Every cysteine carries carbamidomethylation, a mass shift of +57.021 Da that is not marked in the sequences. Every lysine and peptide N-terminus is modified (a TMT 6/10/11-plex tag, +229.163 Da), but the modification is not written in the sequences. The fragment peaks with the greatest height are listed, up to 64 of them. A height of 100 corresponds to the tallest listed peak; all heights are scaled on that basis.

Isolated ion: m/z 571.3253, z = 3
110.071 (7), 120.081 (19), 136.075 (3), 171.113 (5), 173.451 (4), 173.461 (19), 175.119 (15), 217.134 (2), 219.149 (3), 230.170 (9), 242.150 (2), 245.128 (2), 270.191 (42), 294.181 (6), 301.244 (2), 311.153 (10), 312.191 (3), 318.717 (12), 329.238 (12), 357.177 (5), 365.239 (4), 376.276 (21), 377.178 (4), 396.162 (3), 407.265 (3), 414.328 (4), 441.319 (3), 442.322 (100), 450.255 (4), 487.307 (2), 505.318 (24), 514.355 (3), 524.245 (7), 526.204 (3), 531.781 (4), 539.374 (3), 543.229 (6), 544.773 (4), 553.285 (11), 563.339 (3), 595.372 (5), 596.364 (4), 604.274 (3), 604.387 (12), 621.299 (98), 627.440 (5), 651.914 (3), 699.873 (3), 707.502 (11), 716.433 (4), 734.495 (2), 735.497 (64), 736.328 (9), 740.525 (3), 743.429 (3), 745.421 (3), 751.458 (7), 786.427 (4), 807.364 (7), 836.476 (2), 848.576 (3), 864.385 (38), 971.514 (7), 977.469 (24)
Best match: VIPPVLGADPFSDR (secure)
Elemental formula: C76[13C]4H127N18[15N]O22
Monoisotopic mass: 1710.9508 Da
Mass error: +1.9 ppm
Matched intensity: 65%
Source protein: Coiled-coil domain-containing protein 63 (CCDC63, Q8NA47)
Location: 499-512
Organism: Homo sapiens
Stretches of unproven order: P4-V5, S12-D13
Explained peaks: 120.081 = F immonium | 171.113 = internal-LG | 175.119 = y1 | 217.134 = internal-PF-CO | 230.170 = tag ion | 242.150 = internal-LGA | 245.128 = internal-PF | 294.181 = internal-PPV | 301.244 = a1 | 311.153 = y5(2+) | 329.238 = b1 | 357.177 = internal-LGAD | 377.178 = y3 | 407.265 = internal-IPPV | 414.328 = a2 | 442.322 = b2 | 524.245 = y4 | 539.374 = b3 | 604.274 = y5-NH3 | 621.299 = y5 | 707.502 = a5 | 735.497 = b5 | 736.328 = y6 | 807.364 = y7 | 848.576 = b6 | 864.385 = y8 | 977.469 = y9

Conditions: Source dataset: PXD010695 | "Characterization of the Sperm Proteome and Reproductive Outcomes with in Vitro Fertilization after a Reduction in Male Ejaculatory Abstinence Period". In terms of species, the sample is from Homo sapiens. Experimental condition: material: sperm from semen; clinical group: normal. Protease used: trypsin. Which instrument and fragmentation? Orbitrap Fusion and HCD.